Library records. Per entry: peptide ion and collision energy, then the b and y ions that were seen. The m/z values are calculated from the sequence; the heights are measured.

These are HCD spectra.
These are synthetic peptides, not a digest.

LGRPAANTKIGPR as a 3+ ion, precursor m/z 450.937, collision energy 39
171.11 2 b2+
175.12 28 y1+
272.17 6 y2+
283.67 1 b6++
285.69 2 y5++
327.21 23 b3+
329.19 56 y3+
336.21 2 y6++
340.70 2 b7++
424.27 3 b4+
442.28 100 y4+
495.30 10 b5+
512.80 3 y10++
566.34 20 b6+
570.37 19 y5+
619.36 6 y12++
671.42 7 y6+
680.38 27 b7+
781.43 6 b8+
785.46 3 y7+
856.50 1 y8+
909.53 2 b9+
927.54 1 y9+
1024.59 2 y10+

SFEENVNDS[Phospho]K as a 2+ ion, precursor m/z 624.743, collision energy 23
147.11 6 y1+
235.11 99 b2+
314.11 9 y2+
364.15 32 b3+
429.14 8 y3+
493.19 19 b4+
507.69 13 y8++
543.18 48 y4+
581.23 15 y9++
607.24 17 b5+
642.25 23 y5+
706.30 18 b6+
756.29 47 y6+
885.33 52 y7+
1014.38 100 y8+

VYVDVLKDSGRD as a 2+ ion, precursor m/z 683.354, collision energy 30
263.14 100 b2+
362.21 6 b3+
395.71 8 y7++
434.20 54 y4+
445.24 18 y8++
477.23 48 b4+
502.75 32 y9++
549.23 48 y5+
552.29 80 y10++
576.30 26 b5+
616.84 10 b11++
633.82 60 y11++
677.32 60 y6+
790.41 76 y7+
889.47 36 y8+
1004.50 58 y9+
1103.57 50 y10+
1266.63 6 y11+

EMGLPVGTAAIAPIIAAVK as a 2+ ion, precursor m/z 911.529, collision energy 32
147.11 9 y1+
246.18 8 y2+
261.09 12 b2+
317.22 10 y3+
318.11 87 b3+
388.26 16 y4+
431.20 13 b4+
501.34 14 y5+
528.25 3 b5+
627.32 6 b6+
684.34 5 b7+
696.43 63 y15++
711.48 80 y7+
752.98 4 y16++
782.51 75 y8+
895.60 52 y9+
966.63 59 y10+
1037.67 46 y11+
1138.72 23 y12+
1195.74 94 y13+
1294.81 13 y14+
1391.86 100 y15+

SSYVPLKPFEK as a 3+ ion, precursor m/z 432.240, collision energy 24
147.11 3 y1+
175.07 18 b2+
260.64 2 y4++
338.13 5 b3+
429.76 100 y7++
437.20 2 b4+
479.29 19 y8++
520.28 11 y4+
560.82 33 y9++
604.34 31 y10++
648.37 5 y5+
761.46 3 y6+
858.51 36 y7+

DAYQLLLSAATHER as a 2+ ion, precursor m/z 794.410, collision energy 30
175.12 8 y1+
187.07 7 b2+
304.16 6 y2+
350.13 33 b3+
441.22 11 y3+
478.19 47 b4+
499.27 3 y9++
542.27 16 y4+
555.82 4 y10++
591.28 42 b5+
613.31 22 y5+
619.85 8 y11++
684.34 35 y6+
701.38 7 y12++
704.36 21 b6+
771.37 100 y7+
817.45 6 b7+
884.46 93 y8+
997.54 82 y9+
1110.63 42 y10+
1238.69 14 y11+

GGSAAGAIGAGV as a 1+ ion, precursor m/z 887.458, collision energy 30
175.11 9 y2+
246.14 8 y3+
273.12 8 b4+
303.17 21 y4+
344.16 14 b5+
401.18 23 b6+
416.25 50 y5+
472.22 100 b7+
487.29 8 y6+
544.31 9 y7+
585.30 38 b8+
615.35 6 y8+
642.32 19 b9+
713.36 21 b10+
770.38 9 b11+

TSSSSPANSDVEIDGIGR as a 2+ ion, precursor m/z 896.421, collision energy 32
175.12 6 y1+
189.09 13 b2+
232.14 18 y2+
276.12 4 b3+
345.22 2 y3+
402.25 61 y4+
450.18 4 b5+
517.27 21 y5+
618.27 1 b7+
630.36 20 y6+
671.83 46 y13++
715.35 8 y14++
732.32 1 b8+
759.40 32 y7+
858.47 27 y8+
973.49 23 y9+
1060.53 34 y10+
1162.49 1 b12+
1174.57 35 y11+
1245.61 18 y12+
1342.66 100 y13+
1429.69 12 y14+
1516.72 6 y15+
1603.76 3 y16+

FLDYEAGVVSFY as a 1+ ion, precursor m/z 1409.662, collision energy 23
515.25 3 y4+
668.29 6 b5+
671.34 6 y6+
739.33 15 b6+
742.38 13 y7+
796.35 15 b7+
871.42 2 y8+
895.42 100 b8+
994.49 88 b9+
1081.52 26 b10+
1228.59 20 b11+

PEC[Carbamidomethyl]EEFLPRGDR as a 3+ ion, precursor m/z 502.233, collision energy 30
175.12 12 y1+
227.10 14 b2+
300.66 3 y5++
347.17 2 y3+
357.21 3 y6++
387.13 3 b3+
430.74 12 y7++
495.26 13 y8++
516.18 2 b4+
559.78 16 y9++
600.32 2 y5+
639.80 100 y10++
645.22 2 b5+
665.79 1 b11++
704.32 89 y11++
792.29 2 b6+

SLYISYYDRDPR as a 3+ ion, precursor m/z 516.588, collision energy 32
175.12 8 y1+
201.12 10 b2+
272.17 100 y2+
364.19 3 b3+
536.25 2 y8++
592.79 2 y9++
674.32 4 y10++